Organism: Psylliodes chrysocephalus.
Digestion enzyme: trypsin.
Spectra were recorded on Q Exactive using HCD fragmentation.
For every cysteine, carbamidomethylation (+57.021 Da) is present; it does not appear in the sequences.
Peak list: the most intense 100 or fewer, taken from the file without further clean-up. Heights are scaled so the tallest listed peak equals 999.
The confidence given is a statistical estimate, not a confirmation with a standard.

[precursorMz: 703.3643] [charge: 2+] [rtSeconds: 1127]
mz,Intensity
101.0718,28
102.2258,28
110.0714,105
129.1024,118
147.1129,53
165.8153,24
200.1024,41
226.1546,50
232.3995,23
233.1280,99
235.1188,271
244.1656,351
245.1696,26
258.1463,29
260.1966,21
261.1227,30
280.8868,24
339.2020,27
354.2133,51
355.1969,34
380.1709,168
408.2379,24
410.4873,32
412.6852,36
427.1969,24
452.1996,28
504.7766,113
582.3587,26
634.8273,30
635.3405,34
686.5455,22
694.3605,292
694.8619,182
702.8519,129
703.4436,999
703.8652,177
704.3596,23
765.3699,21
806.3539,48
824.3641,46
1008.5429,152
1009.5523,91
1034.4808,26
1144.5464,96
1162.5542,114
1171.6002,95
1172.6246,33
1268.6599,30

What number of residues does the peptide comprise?
Residues: 12.

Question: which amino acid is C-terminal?
Lysine, K.

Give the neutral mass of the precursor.
That works out to 1404.714 Da: (m/z − 1.00728) × 2.

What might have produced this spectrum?
HPYPNTNPIQPK
Assignment confidence: almost certain
Lower-ranked matches: none close

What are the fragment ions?
101.0718 immonium Q, 110.0714 immonium H, 129.1024 y1-18, 147.1129 y1, 226.1546 y2-18, 233.1280 internal PY-28, 235.1188 b2, 244.1656 y2, 245.1696 y2+i, 261.1227 internal PY, 339.2020 internal PIQ, 354.2133 y3-18, 355.1969 y3-17, 380.1709 b3-18, 412.6852 b7^2, 452.1996 b8-18^2, 504.7766 y9^2, 582.3587 y5, 634.8273 y11^2, 694.3605 parent-18^2, 694.8619 parent-18^2+i, 806.3539 b7-18, 824.3641 b7, 1008.5429 y9, 1009.5523 y9+i, 1034.4808 b9, 1144.5464 b10-18, 1162.5542 b10, 1171.6002 y10, 1268.6599 y11

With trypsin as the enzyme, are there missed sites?
It has none.

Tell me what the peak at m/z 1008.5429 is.
m/z 1008.5429 is labelled y9, which refers to the last 9 residues (PNTNPIQPK), charge 1+.